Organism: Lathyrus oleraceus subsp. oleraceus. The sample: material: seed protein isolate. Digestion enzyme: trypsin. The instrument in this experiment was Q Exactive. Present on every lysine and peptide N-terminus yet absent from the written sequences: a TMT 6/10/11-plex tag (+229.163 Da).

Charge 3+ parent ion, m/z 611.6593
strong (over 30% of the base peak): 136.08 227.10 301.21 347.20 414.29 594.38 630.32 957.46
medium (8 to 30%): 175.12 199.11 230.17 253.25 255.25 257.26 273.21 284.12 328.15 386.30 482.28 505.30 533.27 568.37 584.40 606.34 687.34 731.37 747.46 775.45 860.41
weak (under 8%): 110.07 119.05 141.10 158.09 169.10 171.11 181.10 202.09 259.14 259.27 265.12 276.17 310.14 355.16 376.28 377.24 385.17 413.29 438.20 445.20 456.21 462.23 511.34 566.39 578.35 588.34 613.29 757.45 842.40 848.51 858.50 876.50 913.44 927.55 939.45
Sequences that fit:
* ALPTYTPETPADATR [very strong, 99%]
Mods: only the fixed ones; Chemical formula: C78[13C]4H130N19[15N]O27; Monoisotopic mass: 1831.9519 Da; Error: +2.3 ppm; Share of listed intensity explained: 83%; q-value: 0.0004; Species: Pisum sativum; Observed mass: 1831.956 Da; Order taken from the database: T4-Y5
Marked peaks:
  136.08 Imm-Y
  141.10 PA-CO internal
  158.09 y1-NH3
  169.10 PA internal
  171.11 PT-CO internal
  175.12 y1
  181.10 PT-H2O internal
  199.11 PT internal
  227.10 PE internal
  230.17 tag ion
  259.14 y2-NH3
  265.12 TY internal
  273.21 a1
  276.17 y2
  284.12 PAD internal
  301.21 b1
  310.14 TPE-H2O internal
  328.15 TPE internal
  347.20 y3
  355.16 PADA internal
  385.17 TPAD internal
  386.30 a2
  414.29 b2
  445.20 y4-NH3
  456.21 PADAT internal
  462.23 y4
  511.34 b3
  533.27 y5
  594.38 b4-H2O
  613.29 y6-NH3
  630.32 y6
  731.37 y7
  747.46 a5
  757.45 b5-H2O
  775.45 b5
  842.40 y8-H2O
  848.51 a6
  858.50 b6-H2O
  860.41 y8
  876.50 b6
  939.45 y9-H2O
  957.46 y9